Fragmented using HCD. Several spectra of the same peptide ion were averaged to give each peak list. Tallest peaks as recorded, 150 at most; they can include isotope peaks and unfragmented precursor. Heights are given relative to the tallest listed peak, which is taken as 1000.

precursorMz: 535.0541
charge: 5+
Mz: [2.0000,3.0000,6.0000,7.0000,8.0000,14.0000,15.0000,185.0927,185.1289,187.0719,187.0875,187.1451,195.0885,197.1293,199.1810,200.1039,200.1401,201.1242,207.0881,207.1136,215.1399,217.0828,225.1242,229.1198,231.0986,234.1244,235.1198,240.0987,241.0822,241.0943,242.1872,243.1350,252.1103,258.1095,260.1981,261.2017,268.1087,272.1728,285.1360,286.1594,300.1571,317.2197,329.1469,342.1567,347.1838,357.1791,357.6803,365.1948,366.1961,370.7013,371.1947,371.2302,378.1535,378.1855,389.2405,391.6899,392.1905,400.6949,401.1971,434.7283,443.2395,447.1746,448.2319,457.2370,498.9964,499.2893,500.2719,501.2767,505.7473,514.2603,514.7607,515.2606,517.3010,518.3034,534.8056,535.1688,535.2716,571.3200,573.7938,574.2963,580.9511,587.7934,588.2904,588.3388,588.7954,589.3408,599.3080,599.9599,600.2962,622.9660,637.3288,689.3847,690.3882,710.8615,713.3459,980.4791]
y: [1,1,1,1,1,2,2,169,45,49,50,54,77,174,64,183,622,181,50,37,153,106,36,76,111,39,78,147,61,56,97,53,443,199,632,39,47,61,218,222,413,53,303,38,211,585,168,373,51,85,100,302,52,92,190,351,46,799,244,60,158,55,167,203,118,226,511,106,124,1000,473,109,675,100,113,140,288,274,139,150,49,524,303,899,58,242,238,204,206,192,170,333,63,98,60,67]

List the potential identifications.
1) HNLPHNSLNFVFH[+79.9663]GGSGSTAQEIK [confident]

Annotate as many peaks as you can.
int. AQ at 200.10; int. SL at 201.12; int. EI-CO at 215.14; int. EI-H2O at 225.12; int. PH at 235.12; int. QE-H2O at 240.10; y2-H2O at 242.19; int. EI at 243.14; b2 at 252.11; int. QE at 258.11; y2 at 260.20; y2 M+1 at 261.20; y5-NH3++ at 286.16; b5++ at 300.16; int. AQE at 329.15; b3-H2O at 347.18; b6++ at 357.18; b6++ M+1 at 357.68; b3 at 365.19; b3 M+1 at 366.20; int. QEI at 371.19; y3-H2O at 371.23; y3 at 389.24; b7-H2O++ at 391.69; b7-H2O++ M+1 at 392.19; b7++ at 400.69; b7++ M+1 at 401.20; b8-H2O++ at 448.23; b8++ at 457.24; y4-H2O at 499.29; y4-NH3 at 500.27; y4-NH3 M+1 at 501.28; b9-NH3++ at 505.75; b9++ at 514.26; b9++ M+1 at 514.76; b9++ M+2 at 515.26; y4 at 517.30; y4 M+1 at 518.30; a5 at 571.32; b10++ at 587.79; b10++ M+1 at 588.29; y5 at 588.34; b10++ M+2 at 588.80; y5 M+1 at 589.34; b5 at 599.31; b11++ at 637.33; y6 at 689.38; y6 M+1 at 690.39; b12++ at 710.86; b6 at 713.35

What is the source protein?
Fructose-bisphosphate aldolase class 2 (fbaA, P0AB71), residues 253 to 276.

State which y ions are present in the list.
y2, y3, y4, y5 and y6.